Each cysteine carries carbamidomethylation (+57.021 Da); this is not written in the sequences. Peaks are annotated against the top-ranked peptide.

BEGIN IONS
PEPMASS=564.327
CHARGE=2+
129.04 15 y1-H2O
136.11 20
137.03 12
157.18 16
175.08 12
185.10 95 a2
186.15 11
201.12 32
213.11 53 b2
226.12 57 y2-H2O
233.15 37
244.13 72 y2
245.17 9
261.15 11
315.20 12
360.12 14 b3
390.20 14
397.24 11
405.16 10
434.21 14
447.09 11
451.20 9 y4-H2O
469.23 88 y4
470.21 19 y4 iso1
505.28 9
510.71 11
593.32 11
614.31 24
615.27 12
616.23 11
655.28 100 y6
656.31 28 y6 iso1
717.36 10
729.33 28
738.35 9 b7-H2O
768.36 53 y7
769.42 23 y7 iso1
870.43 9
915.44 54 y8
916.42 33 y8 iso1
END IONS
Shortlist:
#1 LVFLGEPQPK, probability 99%
Modified residues: none | Formula: C54H86N12O14 | Intensity explained: 67% | From protein: NAD(P)H dehydrogenase, subunit NdhF3 family (Tery_3853, Q10XX9) | Position in protein: 436-445 | Organism: Trichodesmium erythraeum | Precursor neutral mass: 1126.639 Da | Order not shown by the fragments: L1-V2, G5-E6, P7-Q8, P9-K10

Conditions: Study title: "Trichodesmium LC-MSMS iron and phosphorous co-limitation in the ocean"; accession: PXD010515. Species sampled: Trichodesmium erythraeum IMS101. Sample conditions: strain: IMS101. Cleaved with trypsin. Source instrument: Orbitrap Fusion. MS2 resolution: low (0.5 m/z tolerance).